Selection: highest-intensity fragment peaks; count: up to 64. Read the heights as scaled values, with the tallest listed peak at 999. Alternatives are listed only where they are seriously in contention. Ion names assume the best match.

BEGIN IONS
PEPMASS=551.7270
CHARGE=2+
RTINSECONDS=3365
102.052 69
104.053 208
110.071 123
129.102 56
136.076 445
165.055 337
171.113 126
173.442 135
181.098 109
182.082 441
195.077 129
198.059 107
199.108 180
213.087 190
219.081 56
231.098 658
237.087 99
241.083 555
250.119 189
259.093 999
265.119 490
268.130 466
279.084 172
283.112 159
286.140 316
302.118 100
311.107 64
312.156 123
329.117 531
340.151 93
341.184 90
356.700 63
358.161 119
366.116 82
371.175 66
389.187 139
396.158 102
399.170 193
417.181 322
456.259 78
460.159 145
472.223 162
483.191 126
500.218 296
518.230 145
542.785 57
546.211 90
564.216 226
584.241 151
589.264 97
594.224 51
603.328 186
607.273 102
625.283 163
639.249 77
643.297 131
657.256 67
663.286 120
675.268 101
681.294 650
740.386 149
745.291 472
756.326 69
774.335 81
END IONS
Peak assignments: 182.08 = y1 +Y, 329.12 = y2 +M[Oxidation], 460.16 = y3 +M, 745.29 = y6 +PTS, 259.09 = b2 +EE, 358.16 = b3 +V, 643.30 = b6 +PTS, 774.34 = b7 +M, 265.12 = y2-64, 311.11 = y2-18, 396.16 = y3-64, 483.19 = y4-64, 584.24 = y5-64, 681.29 = y6-64, 241.08 = b2-18, 340.15 = b3-18, 625.28 = b6-18, 756.33 = b7-18, 231.10 = a2, 268.13 = PTS-18 internal, 286.14 = PTS internal, 366.12 = SMM[Oxidation] internal, 417.18 = PTSM internal, 564.22 = PTSMM[Oxidation] internal, 104.05 = imm(M), 136.08 = imm(Y)
Putative peptide: EEVPTSMM[Oxidation]Y [near certain]
Modifications: oxidation on M8 | Formula: C46H71N9O18S2 | Mass error: +3.3 ppm | Cleavages seen: 5 of 8 | Precursor neutral mass: 1101.439 Da | Order not fixed by the main ion series: P4-S6

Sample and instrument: Material from Homo sapiens was analysed. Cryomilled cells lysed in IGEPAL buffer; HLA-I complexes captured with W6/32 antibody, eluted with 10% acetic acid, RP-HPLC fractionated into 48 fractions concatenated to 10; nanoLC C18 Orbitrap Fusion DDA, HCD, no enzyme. Which protease was used? None; the peptides were measured undigested. Instrument of acquisition: Orbitrap Fusion.